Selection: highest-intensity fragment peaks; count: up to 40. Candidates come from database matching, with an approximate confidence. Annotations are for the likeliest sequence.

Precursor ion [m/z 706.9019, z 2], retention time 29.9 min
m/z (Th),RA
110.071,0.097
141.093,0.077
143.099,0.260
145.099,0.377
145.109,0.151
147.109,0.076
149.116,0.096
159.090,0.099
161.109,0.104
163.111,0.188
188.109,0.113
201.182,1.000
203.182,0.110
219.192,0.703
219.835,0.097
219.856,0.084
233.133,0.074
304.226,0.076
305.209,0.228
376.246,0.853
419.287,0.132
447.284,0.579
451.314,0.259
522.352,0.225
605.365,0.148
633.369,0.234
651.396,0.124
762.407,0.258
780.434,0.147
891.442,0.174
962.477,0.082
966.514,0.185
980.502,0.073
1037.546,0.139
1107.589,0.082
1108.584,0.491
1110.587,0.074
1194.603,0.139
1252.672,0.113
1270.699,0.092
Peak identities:
b1+ 376.25
b2+ 447.28
y1+ 451.31
b4+ 762.41
b3+ 633.37
whole tag 305.21
y2+ 522.35
y5+ 966.51
b5+ 891.44
a3+ 605.37
y4+ 780.43
y6+ 1037.55
a2+ 419.29
y3+ 651.40
W immonium 159.09
b6+ 962.48
Sequence: (+304.21)-AAWEEAK(+304.21) - 99%
Modifications: an iTRAQ 8-plex tag on the N-terminus and an iTRAQ 8-plex tag on K7; Bonds covered: 6 of 6; Species: Penaeus vannamei; Order taken from the database: none

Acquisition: Sample: Penaeus vannamei. Experimental condition: material: hepatopancreas; treatment: white spot syndrome virus infection; time: 12 h post infection. Proteins were subjected to digestion with trypsin. Data acquired on Q Exactive HF.